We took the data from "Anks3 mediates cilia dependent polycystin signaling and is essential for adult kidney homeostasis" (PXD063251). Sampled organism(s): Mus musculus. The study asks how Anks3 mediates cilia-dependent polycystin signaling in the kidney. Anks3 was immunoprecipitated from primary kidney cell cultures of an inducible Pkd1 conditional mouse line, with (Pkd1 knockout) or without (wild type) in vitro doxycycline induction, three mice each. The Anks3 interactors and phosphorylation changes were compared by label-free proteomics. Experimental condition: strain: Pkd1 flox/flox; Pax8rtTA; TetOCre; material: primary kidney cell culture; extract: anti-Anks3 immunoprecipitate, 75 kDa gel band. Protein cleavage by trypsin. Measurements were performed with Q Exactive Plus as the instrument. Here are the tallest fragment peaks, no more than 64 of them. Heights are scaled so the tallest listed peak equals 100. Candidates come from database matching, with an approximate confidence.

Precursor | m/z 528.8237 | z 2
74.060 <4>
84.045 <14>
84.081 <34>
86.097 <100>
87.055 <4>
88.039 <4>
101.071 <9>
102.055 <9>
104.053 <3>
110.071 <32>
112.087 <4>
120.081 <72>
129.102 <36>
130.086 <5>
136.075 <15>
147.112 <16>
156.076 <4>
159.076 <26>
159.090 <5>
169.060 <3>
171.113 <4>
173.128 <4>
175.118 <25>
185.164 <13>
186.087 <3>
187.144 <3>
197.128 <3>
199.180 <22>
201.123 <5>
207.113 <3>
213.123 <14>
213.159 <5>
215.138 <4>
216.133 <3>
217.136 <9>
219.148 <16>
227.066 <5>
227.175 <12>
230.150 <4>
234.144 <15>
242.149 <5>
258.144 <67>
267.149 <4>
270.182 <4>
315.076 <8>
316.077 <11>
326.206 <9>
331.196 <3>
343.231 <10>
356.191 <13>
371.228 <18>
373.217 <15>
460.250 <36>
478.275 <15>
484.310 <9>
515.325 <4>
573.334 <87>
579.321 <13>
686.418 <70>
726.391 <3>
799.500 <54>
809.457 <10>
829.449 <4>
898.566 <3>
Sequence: TGVLILSPTR
Probability: 0.99
Other candidates: none
Elemental formula: C47H85N13O14; Theoretical neutral mass: 1055.6339 Da; Mass error: -1.0 ppm; Bonds covered: 7 of 9; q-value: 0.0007; Protein: ATP-dependent RNA helicase DDX18 (Ddx18, Q8K363); Location: 242-251; Organism: Mus musculus; Neutral mass: 1055.633 Da; Peptide ends: one end was not made by the enzyme
Fragment ions:
mz,ion
175.12,y1 +R
373.22,y3 +PT
460.25,y4 +S
573.33,y5 +L
686.42,y6 +I
799.50,y7 +L
898.57,y8 +V
159.08,b2 +TG
258.14,b3 +V
371.23,b4 +L
484.31,b5 +I
356.19,y3-NH3
74.06,a1
230.15,a3
343.23,a4
173.13,int(LS-CO)
185.16,int(VL-CO)
199.18,int(LI-CO)
201.12,int(LS)
213.16,int(VL)
227.18,int(LI)
270.18,int(GVL)
86.10,imm. L/I
112.09,imm. R-NH3